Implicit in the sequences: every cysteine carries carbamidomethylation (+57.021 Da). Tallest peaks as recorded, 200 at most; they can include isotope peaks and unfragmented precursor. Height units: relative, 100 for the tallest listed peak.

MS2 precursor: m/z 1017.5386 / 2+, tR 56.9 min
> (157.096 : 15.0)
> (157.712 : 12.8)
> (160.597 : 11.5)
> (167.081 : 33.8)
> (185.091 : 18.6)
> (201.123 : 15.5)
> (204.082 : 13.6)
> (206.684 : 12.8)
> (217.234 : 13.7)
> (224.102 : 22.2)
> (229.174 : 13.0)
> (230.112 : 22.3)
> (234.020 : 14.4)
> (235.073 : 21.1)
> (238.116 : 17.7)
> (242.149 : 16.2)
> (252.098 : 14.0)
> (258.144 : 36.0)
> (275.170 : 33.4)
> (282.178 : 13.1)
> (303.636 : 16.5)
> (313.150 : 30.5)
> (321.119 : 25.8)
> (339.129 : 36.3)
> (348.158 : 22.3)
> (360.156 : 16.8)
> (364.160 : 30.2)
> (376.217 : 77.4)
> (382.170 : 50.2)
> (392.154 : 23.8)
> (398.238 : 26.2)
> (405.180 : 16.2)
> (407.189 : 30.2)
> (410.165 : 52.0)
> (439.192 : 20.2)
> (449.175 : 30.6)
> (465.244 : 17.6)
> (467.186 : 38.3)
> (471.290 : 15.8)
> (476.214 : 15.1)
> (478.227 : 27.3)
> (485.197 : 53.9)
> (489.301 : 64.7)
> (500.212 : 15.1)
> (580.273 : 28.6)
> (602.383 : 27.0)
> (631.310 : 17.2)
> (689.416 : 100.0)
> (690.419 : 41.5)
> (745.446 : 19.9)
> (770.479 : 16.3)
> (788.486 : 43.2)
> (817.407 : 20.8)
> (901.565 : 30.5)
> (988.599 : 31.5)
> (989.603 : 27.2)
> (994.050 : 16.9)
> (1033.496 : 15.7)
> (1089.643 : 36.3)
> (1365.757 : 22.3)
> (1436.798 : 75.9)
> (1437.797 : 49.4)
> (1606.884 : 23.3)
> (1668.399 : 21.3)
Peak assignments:
275.170,y2
376.217,y3
489.301,y4
602.383,y5
689.416,y6
788.486,y7
901.565,y8
988.599,y9
1089.643,y10
1365.757,y12
1436.798,y13
485.197,b6
258.144,y2-NH3
471.290,y4-H2O
770.479,y7-H2O
252.098,b3-H2O
339.129,b4-H2O
410.165,b5-H2O
467.186,b6-H2O
580.273,b7-H2O
157.096,int PS-CO
167.081,int PS-H2O
185.091,int PS
201.123,int SL
230.112,int TQ
235.073,int AM[+31.9898]
242.149,int AGI
313.150,int GPSA
348.158,int IAM[+31.9898]
405.180,int GIAM[+31.9898]
690.419,y6 13C
989.603,y9 13C
1437.797,y13 13C
First choice: DGPSAGIAM[+31.9898]LTSLVSLLTQK
Probability: 0.90
Next best: none found
Monoisotopic mass: 2033.0715 Da
Share of listed intensity explained: 65%
Backbone bonds with an ion: 12 of 19
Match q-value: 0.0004
Order not shown by the fragments: D1-G6, M9-L10, Q19-K20

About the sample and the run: The sample comes from Flavobacterium johnsoniae UW101. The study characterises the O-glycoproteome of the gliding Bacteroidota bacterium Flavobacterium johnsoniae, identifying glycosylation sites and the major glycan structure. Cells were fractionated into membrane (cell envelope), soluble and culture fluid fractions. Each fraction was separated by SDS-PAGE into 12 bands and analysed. Recorded for this sample: strain: UW101; material: soluble fraction; extract: SDS-PAGE gel bands, trypsin digest. Digestion of the proteins employed trypsin. The experiment used Orbitrap Fusion Lumos as its mass spectrometer.